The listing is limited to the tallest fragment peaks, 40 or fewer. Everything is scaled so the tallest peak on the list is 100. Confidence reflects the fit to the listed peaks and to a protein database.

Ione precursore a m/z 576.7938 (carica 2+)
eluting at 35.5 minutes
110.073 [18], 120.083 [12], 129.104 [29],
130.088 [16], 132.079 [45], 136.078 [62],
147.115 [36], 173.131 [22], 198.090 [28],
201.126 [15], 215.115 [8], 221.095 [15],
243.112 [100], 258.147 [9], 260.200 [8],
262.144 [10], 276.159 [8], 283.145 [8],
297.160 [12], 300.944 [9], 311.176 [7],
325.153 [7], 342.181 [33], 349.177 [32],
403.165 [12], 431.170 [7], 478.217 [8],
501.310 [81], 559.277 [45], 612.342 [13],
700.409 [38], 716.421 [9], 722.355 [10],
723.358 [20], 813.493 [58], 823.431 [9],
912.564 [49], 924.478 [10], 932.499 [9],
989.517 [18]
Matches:
1. YGSETFHALK, secure, 99%
PTMs: none; Formula: C53H77N13O16; Theoretical neutral mass: 1151.5611 Da; Precursor mass error: +10.3 ppm; Intensity explained: 25%; Backbone bonds with an ion: 5 of 9; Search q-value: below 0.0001; Residues the ladder does not order: S3-E4, T5-A8
Explained peaks: y(1) at 147.12; y(2) at 260.20; y(6) at 716.42; y(8) at 932.50; y(9) at 989.52; b(2) at 221.10; y(1)-H2O at 129.10; y(1)-NH3 at 130.09; imm. H at 110.07; imm. F at 120.08; imm. Y at 136.08

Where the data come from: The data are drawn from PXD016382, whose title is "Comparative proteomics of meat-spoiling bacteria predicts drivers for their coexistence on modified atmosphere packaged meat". Sample details: material: bacterial cells; medium: meat simulation medium; time: exponential growth phase. enzyme=trypsin. Data were collected with HCD fragmentation on Q Exactive HF-X.